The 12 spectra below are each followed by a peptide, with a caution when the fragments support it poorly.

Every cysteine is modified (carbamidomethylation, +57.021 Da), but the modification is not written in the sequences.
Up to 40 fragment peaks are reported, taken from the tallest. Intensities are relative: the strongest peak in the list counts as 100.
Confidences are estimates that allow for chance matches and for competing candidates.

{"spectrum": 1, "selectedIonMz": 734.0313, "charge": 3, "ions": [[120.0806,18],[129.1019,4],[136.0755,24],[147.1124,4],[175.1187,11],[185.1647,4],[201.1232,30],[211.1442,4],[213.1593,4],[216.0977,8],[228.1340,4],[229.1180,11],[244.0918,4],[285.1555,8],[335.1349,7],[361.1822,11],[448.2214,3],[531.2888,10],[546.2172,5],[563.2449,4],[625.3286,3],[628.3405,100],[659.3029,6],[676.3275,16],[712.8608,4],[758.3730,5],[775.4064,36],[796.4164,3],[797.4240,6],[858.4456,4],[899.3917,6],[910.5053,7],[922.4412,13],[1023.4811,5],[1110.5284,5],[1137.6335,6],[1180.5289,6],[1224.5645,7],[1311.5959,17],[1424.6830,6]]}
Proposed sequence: DLYGNIVLSGGSTM(+15.99)FPGIADR as its M+1 isotope
Estimated confidence: 60%
Other candidates: DLYGNIVLSGGSTMYPGIADR as its M+1 isotope (30%)
Different peptides fit this precursor.
Precursor neutral mass: 2199.072 Da (M+1 peak)
Assigned peaks (best match):
| m/z | ion |
|---|---|
| 120.0806 | Imm-F |
| 136.0755 | Imm-Y |
| 175.1187 | y1+ |
| 185.1647 | internal-IV-CO |
| 201.1232 | a2+ |
| 213.1593 | internal-IV |
| 228.1340 | internal-NI |
| 229.1180 | b2+ |
| 285.1555 | internal-GNI |
| 335.1349 | internal-YGN |
| 361.1822 | y3+ |
| 448.2214 | internal-LYGN |
| 531.2888 | y5+ |
| 546.2172 | b5-NH3+ |
| 563.2449 | b5+ |
| 628.3405 | y6+ |
| 659.3029 | b6-NH3+ |
| 676.3275 | b6+ |
| 758.3730 | b7-NH3+ |
| 775.4064 | b7+ |
| 858.4456 | y8-CH4SO+ |
| 922.4412 | y8+ |
| 1023.4811 | y9+ |
| 1110.5284 | y10+ |
| 1224.5645 | y12+ |
| 1311.5959 | y13+ |
| 1424.6830 | b14+ |

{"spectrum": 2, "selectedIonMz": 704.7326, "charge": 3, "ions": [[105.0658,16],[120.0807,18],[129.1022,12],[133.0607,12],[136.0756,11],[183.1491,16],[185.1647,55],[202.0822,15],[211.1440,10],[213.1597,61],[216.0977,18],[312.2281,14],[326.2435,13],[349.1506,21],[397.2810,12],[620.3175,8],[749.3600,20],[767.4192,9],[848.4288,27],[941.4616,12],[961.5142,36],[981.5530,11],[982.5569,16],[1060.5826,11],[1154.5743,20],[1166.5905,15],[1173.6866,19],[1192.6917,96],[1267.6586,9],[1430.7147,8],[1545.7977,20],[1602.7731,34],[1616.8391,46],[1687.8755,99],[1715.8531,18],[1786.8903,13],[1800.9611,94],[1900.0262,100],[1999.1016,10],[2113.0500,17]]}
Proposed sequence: VLVLAATNRPFDLDEAVIR
Estimated confidence: 90%
Error: +1.0 ppm | Intensity explained: 51% | Backbone bonds with an ion: 5 of 18 | Precursor neutral mass: 2111.176 Da | Stretches of unproven order: V1-L2, T7-R19
Assigned peaks:
| m/z | ion |
|---|---|
| 120.0807 | Imm-F |
| 185.1647 | a2+ |
| 213.1597 | b2+ |
| 216.0977 | internal-TN |
| 312.2281 | b3+ |
| 326.2435 | internal-LVL |
| 397.2810 | internal-LVLA |
| 1545.7977 | y13+ |
| 1616.8391 | y14+ |
| 1687.8755 | y15+ |
| 1800.9611 | y16+ |
| 1900.0262 | y17+ |

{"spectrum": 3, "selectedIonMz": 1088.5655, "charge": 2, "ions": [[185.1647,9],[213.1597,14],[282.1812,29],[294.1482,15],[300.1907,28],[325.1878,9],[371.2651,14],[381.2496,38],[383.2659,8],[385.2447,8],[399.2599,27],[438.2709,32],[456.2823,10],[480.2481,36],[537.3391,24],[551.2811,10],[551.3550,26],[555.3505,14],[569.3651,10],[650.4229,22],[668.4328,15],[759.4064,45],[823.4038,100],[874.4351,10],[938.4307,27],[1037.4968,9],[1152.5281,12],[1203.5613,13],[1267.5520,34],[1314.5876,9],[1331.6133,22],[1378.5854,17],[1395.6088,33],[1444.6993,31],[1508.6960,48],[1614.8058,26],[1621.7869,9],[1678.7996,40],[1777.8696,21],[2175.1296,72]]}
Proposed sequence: VLSVVGLLQDDVDPM(+15.99)VSVM(+15.99)K
Estimated confidence: 99%
Error: -0.1 ppm | Intensity explained: 81% | Backbone bonds with an ion: 14 of 19 | Precursor neutral mass: 2175.116 Da | Stretches of unproven order: V1-L2, P14-V16, S17-V18, M19-K20
Assigned peaks:
| m/z | ion |
|---|---|
| 185.1647 | a2+ |
| 213.1597 | b2+ |
| 282.1812 | b3-H2O+ |
| 294.1482 | y2+ |
| 300.1907 | b3+ |
| 371.2651 | a4+ |
| 381.2496 | b4-H2O+ |
| 383.2659 | internal-VGLL |
| 399.2599 | b4+ |
| 480.2481 | y4+ |
| 537.3391 | b6-H2O+ |
| 555.3505 | b6+ |
| 650.4229 | b7-H2O+ |
| 668.4328 | b7+ |
| 759.4064 | y7-CH4SO+ |
| 823.4038 | y7+ |
| 874.4351 | y8-CH4SO+ |
| 938.4307 | y8+ |
| 1037.4968 | y9+ |
| 1152.5281 | y10+ |
| 1203.5613 | y11-CH4SO+ |
| 1267.5520 | y11+ |
| 1331.6133 | y12-CH4SO+ |
| 1378.5854 | y12-NH3+ |
| 1395.6088 | y12+ |
| 1444.6993 | y13-CH4SO+ |
| 1508.6960 | y13+ |
| 1614.8058 | y15-CH4SO+ |
| 1621.7869 | y14+ |
| 1678.7996 | y15+ |
| 1777.8696 | y16+ |

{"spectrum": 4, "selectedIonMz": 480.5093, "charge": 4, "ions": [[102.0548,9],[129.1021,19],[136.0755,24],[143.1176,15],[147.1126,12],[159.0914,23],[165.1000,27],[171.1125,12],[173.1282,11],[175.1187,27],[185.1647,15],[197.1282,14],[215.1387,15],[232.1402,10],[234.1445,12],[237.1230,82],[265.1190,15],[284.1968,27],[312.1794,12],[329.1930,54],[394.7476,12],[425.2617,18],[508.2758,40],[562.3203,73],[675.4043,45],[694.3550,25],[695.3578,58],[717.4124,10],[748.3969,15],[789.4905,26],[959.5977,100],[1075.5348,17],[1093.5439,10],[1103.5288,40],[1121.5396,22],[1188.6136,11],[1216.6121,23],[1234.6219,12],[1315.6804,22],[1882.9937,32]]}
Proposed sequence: ELLKNECPHIVVGTPGR
Estimated confidence: 90%
Error: -0.7 ppm | Intensity explained: 27% | Backbone bonds with an ion: 5 of 16 | Precursor neutral mass: 1918.008 Da | Stretches of unproven order: E1-H9, V11-T14
Assigned peaks:
| m/z | ion |
|---|---|
| 102.0548 | a1+ |
| 165.1000 | y3++ |
| 175.1187 | y1+ |
| 215.1387 | a2+ |
| 232.1402 | y2+ |
| 234.1445 | b4-NH3++ |
| 329.1930 | y3+ |
| 1093.5439 | a9+ |
| 1103.5288 | b9-H2O+ |
| 1121.5396 | b9+ |
| 1216.6121 | b10-H2O+ |
| 1234.6219 | b10+ |
| 1315.6804 | b11-H2O+ |

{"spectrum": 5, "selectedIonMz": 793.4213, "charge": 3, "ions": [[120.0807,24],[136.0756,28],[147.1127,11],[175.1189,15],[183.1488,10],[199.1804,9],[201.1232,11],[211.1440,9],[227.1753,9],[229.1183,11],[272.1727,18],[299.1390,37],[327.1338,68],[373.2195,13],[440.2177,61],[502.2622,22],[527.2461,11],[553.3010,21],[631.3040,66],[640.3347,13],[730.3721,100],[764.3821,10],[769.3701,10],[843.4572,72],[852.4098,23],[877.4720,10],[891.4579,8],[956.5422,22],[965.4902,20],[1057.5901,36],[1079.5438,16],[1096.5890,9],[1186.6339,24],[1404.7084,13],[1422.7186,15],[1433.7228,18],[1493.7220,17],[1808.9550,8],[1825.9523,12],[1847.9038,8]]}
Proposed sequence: YYILPDSLNLETLLVEETPR
Estimated confidence: 99%
Error: +0.2 ppm | Intensity explained: 86% | Backbone bonds with an ion: 16 of 19 | Precursor neutral mass: 2377.242 Da | Stretches of unproven order: P5-S7
Assigned peaks:
| m/z | ion |
|---|---|
| 136.0756 | Imm-Y |
| 175.1189 | y1+ |
| 183.1488 | internal-LP-CO |
| 199.1804 | internal-IL-CO |
| 201.1232 | internal-SL |
| 211.1440 | internal-LP |
| 227.1753 | internal-IL |
| 229.1183 | internal-VE |
| 272.1727 | y2+ |
| 299.1390 | a2+ |
| 327.1338 | b2+ |
| 373.2195 | y3+ |
| 440.2177 | b3+ |
| 502.2622 | y4+ |
| 527.2461 | internal-PDSLN |
| 553.3010 | b4+ |
| 631.3040 | y5+ |
| 640.3347 | internal-PDSLNL |
| 730.3721 | y6+ |
| 843.4572 | y7+ |
| 852.4098 | b7+ |
| 956.5422 | y8+ |
| 965.4902 | b8+ |
| 1057.5901 | y9+ |
| 1079.5438 | b9+ |
| 1186.6339 | y10+ |
| 1404.7084 | b12-H2O+ |
| 1422.7186 | b12+ |
| 1825.9523 | y16+ |

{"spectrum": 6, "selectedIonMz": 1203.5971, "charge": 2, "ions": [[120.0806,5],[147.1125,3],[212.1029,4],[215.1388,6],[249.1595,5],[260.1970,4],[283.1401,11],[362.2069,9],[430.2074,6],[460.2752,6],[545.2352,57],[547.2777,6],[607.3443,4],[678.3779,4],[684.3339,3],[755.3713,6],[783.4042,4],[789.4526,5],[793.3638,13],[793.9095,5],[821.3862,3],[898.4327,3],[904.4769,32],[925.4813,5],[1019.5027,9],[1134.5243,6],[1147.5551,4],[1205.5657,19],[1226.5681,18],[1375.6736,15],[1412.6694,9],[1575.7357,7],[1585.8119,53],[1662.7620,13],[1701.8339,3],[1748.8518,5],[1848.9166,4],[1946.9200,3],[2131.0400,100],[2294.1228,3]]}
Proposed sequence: IYPGGAFDPLGLADDPEAFAELK
Estimated confidence: 99%
Error: +0.2 ppm | Intensity explained: 52% | Backbone bonds with an ion: 11 of 22 | Precursor neutral mass: 2405.180 Da | Stretches of unproven order: I1-D8, P9-L10, G11-L12, P16-E17, A20-E21
Assigned peaks:
| m/z | ion |
|---|---|
| 120.0806 | Imm-F |
| 147.1125 | y1+ |
| 212.1029 | internal-PGG |
| 249.1595 | a2+ |
| 260.1970 | y2+ |
| 283.1401 | internal-PGGA |
| 430.2074 | internal-PGGAF |
| 460.2752 | y4+ |
| 545.2352 | internal-PGGAFD |
| 607.3443 | y5+ |
| 678.3779 | y6+ |
| 821.3862 | b8+ |
| 904.4769 | y8+ |
| 1019.5027 | y9+ |
| 1134.5243 | y10+ |
| 1205.5657 | y11+ |
| 1375.6736 | y13+ |
| 1585.8119 | y15+ |
| 1946.9200 | b19+ |

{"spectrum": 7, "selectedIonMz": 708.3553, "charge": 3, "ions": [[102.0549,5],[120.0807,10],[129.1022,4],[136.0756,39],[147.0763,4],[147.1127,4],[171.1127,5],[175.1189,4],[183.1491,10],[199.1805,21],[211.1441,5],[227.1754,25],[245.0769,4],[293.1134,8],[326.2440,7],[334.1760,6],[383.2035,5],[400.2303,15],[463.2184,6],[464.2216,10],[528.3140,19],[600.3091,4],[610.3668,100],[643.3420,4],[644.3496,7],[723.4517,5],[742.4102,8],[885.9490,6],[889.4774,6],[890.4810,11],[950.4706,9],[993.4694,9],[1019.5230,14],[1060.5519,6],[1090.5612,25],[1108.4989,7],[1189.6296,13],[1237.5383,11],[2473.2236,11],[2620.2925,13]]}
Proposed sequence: IYQLM(+15.99)DNVDEYIPIPQR
Estimated confidence: 90%
Error: +1.7 ppm | Intensity explained: 47% | Backbone bonds with an ion: 7 of 16 | Precursor neutral mass: 2122.044 Da | Stretches of unproven order: I1-V8, P13-I14, P15-Q16
Assigned peaks:
| m/z | ion |
|---|---|
| 102.0549 | Imm-E |
| 136.0756 | Imm-Y |
| 175.1189 | y1+ |
| 183.1491 | internal-IP-CO |
| 211.1441 | internal-IP |
| 245.0769 | internal-DE |
| 293.1134 | internal-EY |
| 383.2035 | y3-NH3+ |
| 400.2303 | y3+ |
| 610.3668 | y5+ |
| 723.4517 | y6+ |
| 993.4694 | b8+ |
| 1108.4989 | b9+ |
| 1237.5383 | b10+ |

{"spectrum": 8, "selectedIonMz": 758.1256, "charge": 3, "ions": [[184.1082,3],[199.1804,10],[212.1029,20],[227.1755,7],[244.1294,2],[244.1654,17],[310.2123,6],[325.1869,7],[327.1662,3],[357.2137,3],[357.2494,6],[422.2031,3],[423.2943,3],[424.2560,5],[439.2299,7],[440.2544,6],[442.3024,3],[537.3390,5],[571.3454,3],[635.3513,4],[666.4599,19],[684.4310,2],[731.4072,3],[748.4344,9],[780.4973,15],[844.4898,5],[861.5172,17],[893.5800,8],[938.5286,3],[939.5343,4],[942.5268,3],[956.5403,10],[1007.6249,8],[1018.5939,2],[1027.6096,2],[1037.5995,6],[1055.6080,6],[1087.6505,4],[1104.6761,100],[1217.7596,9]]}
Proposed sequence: LLSGVTIASGGVLPNINPVLLPK
Estimated confidence: 99%
Error: -0.7 ppm | Intensity explained: 83% | Backbone bonds with an ion: 12 of 22 | Precursor neutral mass: 2271.355 Da | Stretches of unproven order: S3-T6, A8-G11, P18-L20, P22-K23
Assigned peaks:
| m/z | ion |
|---|---|
| 184.1082 | internal-PN-CO |
| 199.1804 | a2+ |
| 212.1029 | internal-PN |
| 227.1755 | b2+ |
| 244.1294 | internal-SGV |
| 244.1654 | y2+ |
| 310.2123 | internal-VLP |
| 325.1869 | internal-LPN |
| 357.2137 | internal-LSGV |
| 357.2494 | y3+ |
| 423.2943 | internal-PVLL |
| 424.2560 | internal-VLPN |
| 439.2299 | internal-PNIN |
| 571.3454 | b6+ |
| 635.3513 | internal-PNINPV |
| 666.4599 | y6+ |
| 684.4310 | b7+ |
| 780.4973 | y7+ |
| 893.5800 | y8+ |
| 938.5286 | b11-H2O+ |
| 956.5403 | b11+ |
| 1007.6249 | y9+ |
| 1027.6096 | a12+ |
| 1037.5995 | b12-H2O+ |
| 1055.6080 | b12+ |
| 1087.6505 | y10-NH3+ |
| 1104.6761 | y10+ |
| 1217.7596 | y11+ |

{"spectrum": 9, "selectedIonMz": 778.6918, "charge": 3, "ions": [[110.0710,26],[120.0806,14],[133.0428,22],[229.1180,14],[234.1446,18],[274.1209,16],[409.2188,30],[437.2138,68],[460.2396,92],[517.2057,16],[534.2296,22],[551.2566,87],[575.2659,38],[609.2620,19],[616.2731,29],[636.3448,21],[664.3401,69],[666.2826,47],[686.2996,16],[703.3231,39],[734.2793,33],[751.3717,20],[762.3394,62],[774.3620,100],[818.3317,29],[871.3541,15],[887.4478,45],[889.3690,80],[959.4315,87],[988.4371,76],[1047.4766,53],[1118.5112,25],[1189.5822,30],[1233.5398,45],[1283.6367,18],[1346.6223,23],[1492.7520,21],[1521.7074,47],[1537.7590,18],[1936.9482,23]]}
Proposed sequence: LCDQVSDAVLDACLAQDPESK
Estimated confidence: 99%
Error: +0.9 ppm | Intensity explained: 51% | Backbone bonds with an ion: 15 of 20 | Precursor neutral mass: 2333.054 Da | Stretches of unproven order: L1-C2, D3-Q4, S6-D7, P18-E19, S20-K21
Assigned peaks:
| m/z | ion |
|---|---|
| 133.0428 | Imm-C(cam) |
| 229.1180 | internal-LD |
| 234.1446 | y2+ |
| 274.1209 | b2+ |
| 460.2396 | y4+ |
| 517.2057 | b4+ |
| 575.2659 | y5+ |
| 616.2731 | b5+ |
| 686.2996 | y6-NH3+ |
| 703.3231 | y6+ |
| 774.3620 | y7+ |
| 818.3317 | b7+ |
| 871.3541 | b8-H2O+ |
| 887.4478 | y8+ |
| 889.3690 | b8+ |
| 988.4371 | b9+ |
| 1047.4766 | y9+ |
| 1118.5112 | y10+ |
| 1233.5398 | y11+ |
| 1346.6223 | y12+ |

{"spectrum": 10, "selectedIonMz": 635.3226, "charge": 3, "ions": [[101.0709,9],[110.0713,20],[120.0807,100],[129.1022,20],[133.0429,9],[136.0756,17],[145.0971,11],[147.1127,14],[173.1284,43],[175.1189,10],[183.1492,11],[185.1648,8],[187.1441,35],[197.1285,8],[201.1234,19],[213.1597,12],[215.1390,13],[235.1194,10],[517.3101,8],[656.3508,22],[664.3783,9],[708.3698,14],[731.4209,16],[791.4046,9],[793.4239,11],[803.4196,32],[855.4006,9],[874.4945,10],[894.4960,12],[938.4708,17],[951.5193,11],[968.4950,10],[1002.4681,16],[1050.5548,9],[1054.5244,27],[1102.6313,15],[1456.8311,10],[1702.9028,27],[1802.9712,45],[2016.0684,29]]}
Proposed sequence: RPPSAFFVFM(+15.99)EEFRK
Estimated confidence: 90%
Error: +0.5 ppm | Intensity explained: 34% | Backbone bonds with an ion: 6 of 14 | Precursor neutral mass: 1902.946 Da | Stretches of unproven order: R1-F6, E11-R14
Assigned peaks:
| m/z | ion |
|---|---|
| 120.0807 | Imm-F |
| 129.1022 | y1-H2O+ |
| 147.1127 | y1+ |
| 656.3508 | b6+ |
| 708.3698 | y5+ |
| 791.4046 | y6-CH4SO+ |
| 803.4196 | b7+ |
| 855.4006 | y6+ |
| 938.4708 | y7-CH4SO+ |
| 1002.4681 | y7+ |

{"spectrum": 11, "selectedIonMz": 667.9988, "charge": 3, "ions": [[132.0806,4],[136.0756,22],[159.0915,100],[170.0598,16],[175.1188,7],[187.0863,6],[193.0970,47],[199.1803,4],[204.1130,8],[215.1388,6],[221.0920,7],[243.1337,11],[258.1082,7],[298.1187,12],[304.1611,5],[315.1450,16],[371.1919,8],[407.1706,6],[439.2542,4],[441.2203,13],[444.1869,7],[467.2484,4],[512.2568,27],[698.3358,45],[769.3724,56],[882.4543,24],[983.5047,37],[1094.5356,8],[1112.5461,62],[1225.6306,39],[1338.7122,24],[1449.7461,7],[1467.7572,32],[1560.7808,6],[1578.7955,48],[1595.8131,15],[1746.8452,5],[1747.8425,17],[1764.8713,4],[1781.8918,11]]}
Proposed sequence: GYWQELIETLAWAHER
Estimated confidence: 99%
Error: +0.1 ppm | Intensity explained: 89% | Backbone bonds with an ion: 14 of 15 | Precursor neutral mass: 2000.975 Da | Stretches of unproven order: G1-Y2
Assigned peaks:
| m/z | ion |
|---|---|
| 136.0756 | Imm-Y |
| 159.0915 | Imm-W |
| 175.1188 | y1+ |
| 193.0970 | a2+ |
| 215.1388 | internal-TL |
| 221.0920 | b2+ |
| 243.1337 | internal-EL |
| 258.1082 | internal-QE |
| 304.1611 | y2+ |
| 315.1450 | internal-WQ |
| 371.1919 | internal-QEL |
| 407.1706 | b3+ |
| 441.2203 | y3+ |
| 444.1869 | internal-WQE |
| 512.2568 | y4+ |
| 698.3358 | y5+ |
| 769.3724 | y6+ |
| 882.4543 | y7+ |
| 983.5047 | y8+ |
| 1094.5356 | y9-H2O+ |
| 1112.5461 | y9+ |
| 1225.6306 | y10+ |
| 1338.7122 | y11+ |
| 1449.7461 | y12-H2O+ |
| 1467.7572 | y12+ |
| 1578.7955 | y13-NH3+ |
| 1595.8131 | y13+ |
| 1764.8713 | y14-NH3+ |
| 1781.8918 | y14+ |

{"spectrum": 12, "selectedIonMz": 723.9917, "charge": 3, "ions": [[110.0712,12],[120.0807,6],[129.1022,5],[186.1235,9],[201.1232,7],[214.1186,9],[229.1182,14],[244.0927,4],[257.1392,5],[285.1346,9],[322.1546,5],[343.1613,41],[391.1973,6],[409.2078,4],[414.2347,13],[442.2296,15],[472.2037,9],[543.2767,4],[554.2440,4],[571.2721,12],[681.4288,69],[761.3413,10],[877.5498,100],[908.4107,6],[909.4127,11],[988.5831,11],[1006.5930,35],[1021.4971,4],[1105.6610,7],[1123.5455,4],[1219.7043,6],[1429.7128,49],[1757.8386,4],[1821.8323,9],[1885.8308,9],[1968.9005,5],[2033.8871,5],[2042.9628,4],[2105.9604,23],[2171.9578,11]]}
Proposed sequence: HFVLDECDKM(+15.99)LESLDM(+15.99)R
Estimated confidence: 60%
Precursor neutral mass: 2168.953 Da
Assigned peaks:
| m/z | ion |
|---|---|
| 110.0712 | Imm-H |
| 120.0807 | Imm-F |
| 257.1392 | a2+ |
| 285.1346 | b2+ |
| 322.1546 | y2+ |
| 1821.8323 | y15-CH4SO+ |
| 1885.8308 | y15+ |
| 1968.9005 | y16-CH4SO+ |

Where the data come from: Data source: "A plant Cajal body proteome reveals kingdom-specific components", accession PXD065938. Taxon: Nicotiana benthamiana. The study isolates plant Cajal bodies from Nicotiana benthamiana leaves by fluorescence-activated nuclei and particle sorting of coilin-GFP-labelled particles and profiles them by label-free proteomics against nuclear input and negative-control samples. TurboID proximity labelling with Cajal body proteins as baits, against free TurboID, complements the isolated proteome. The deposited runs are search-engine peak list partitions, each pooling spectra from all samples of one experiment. Protein cleavage by trypsin. These are deconvoluted peaks, so an ion of higher charge, the precursor included, can appear at its 1+ m/z.